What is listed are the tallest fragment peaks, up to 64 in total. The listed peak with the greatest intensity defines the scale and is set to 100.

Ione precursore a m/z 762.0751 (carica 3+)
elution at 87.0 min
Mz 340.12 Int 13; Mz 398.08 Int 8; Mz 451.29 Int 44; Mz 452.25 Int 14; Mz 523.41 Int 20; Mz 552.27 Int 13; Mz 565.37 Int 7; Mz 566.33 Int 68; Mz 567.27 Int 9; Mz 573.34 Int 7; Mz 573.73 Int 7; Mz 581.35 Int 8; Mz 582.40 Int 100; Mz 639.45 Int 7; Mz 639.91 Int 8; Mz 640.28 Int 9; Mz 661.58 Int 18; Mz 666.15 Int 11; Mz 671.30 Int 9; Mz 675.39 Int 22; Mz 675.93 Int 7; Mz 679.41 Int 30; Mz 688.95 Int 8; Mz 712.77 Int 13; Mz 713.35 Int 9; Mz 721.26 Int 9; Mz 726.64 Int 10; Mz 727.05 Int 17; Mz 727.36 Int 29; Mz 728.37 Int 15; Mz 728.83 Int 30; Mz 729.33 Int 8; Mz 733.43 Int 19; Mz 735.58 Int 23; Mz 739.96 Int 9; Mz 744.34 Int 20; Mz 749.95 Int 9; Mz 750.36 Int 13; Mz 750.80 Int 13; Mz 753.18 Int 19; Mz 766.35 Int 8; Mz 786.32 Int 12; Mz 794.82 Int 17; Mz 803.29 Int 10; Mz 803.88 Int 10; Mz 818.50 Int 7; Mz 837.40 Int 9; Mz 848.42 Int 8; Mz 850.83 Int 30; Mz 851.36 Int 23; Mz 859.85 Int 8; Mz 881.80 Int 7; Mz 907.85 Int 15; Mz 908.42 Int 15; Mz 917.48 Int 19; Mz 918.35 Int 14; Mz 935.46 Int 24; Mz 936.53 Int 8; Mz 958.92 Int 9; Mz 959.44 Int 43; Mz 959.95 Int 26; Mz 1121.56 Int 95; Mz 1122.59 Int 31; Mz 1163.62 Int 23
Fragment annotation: {"451.29": "y1 +K(tmtpro)", "566.33": "y2 +D", "679.41": "y3 +L", "766.35": "y4 +S", "837.40": "y5 +A", "1163.62": "y8 +PDN", "582.40": "y8²⁺", "675.39": "y9²⁺ +W", "881.80": "y13²⁺", "523.41": "b2 +(tmtpro)-FA", "733.43": "b4 +PL", "848.42": "b5 +N(deam)", "935.46": "b6 +S", "1121.56": "b7 +W", "803.29": "b12²⁺", "859.85": "b13²⁺ +L", "573.34": "y8-H2O²⁺", "552.27": "b7-H2O²⁺", "850.83": "b13-H2O²⁺", "567.27": "y2 13C", "936.53": "b6 13C", "1122.59": "b7 13C"}
Proposed sequence: (tmtpro)-FAPLN(deam)SWPDNASLDK(tmtpro)
P(correct): 98%
Modified residues: a TMTpro tag on the N-terminus, deamidation on N5 and a TMTpro tag on K15; Molecular formula: C92[13C]14H160N20[15N]4O31; Taxon: Streptomyces formicae; Measured neutral mass: 2283.203 Da; Order not shown by the fragments: F1-A2, P3-L4, P8-N10

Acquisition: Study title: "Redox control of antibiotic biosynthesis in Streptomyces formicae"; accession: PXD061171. In terms of species, the sample is from Streptomyces formicae. Digestion of the proteins employed trypsin. Fragmentation by CID; spectra measured on Orbitrap Eclipse. Fragments were measured at unit resolution, so match them within 0.5 m/z.